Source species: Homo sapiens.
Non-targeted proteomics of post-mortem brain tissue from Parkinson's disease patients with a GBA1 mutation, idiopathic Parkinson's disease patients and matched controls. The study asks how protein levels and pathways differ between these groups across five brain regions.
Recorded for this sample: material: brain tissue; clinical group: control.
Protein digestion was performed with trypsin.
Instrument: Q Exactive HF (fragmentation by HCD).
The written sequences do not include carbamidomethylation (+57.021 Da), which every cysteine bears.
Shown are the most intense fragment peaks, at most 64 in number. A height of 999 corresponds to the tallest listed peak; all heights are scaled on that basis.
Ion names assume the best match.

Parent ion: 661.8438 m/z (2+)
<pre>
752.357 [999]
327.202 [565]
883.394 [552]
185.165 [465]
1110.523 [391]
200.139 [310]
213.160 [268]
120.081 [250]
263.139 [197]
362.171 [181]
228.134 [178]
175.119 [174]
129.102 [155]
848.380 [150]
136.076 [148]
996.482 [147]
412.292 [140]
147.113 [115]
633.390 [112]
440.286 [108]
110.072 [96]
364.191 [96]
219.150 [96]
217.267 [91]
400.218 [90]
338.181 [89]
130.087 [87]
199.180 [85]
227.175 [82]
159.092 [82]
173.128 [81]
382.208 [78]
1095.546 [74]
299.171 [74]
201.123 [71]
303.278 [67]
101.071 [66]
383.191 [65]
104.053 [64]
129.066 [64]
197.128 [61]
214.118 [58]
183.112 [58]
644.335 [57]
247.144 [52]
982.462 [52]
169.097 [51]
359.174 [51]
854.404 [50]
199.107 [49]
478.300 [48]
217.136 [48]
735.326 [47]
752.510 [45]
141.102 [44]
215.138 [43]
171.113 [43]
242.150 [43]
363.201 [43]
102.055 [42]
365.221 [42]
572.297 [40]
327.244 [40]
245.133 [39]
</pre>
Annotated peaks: 175.119 -> y1 +R, 363.201 -> y3 +ST, 752.357 -> y6 +PYE, 883.394 -> y7 +M, 996.482 -> y8 +I, 1110.523 -> y9 +N, 213.160 -> b2 +LV, 327.202 -> b3 +N, 440.286 -> b4 +I, 735.326 -> y6-17, 185.165 -> a2, 412.292 -> a4, 200.139 -> int. NI-28, 214.118 -> int. VN, 217.136 -> int. IM-28, 228.134 -> int. NI, 245.133 -> int. IM, 359.174 -> int. NIM, 102.055 -> imm. E, 104.053 -> imm. M, 136.076 -> imm. Y
Candidates:
1) LVNIMPYESTR: 99%
Modifications: none; Formula: C58H95N15O18S; Theoretical neutral mass: 1321.6700 Da; Error: +2.3 ppm; Precursor neutral mass: 1321.673 Da; Stretches of unproven order: L1-V2, P6-E8, S9-T10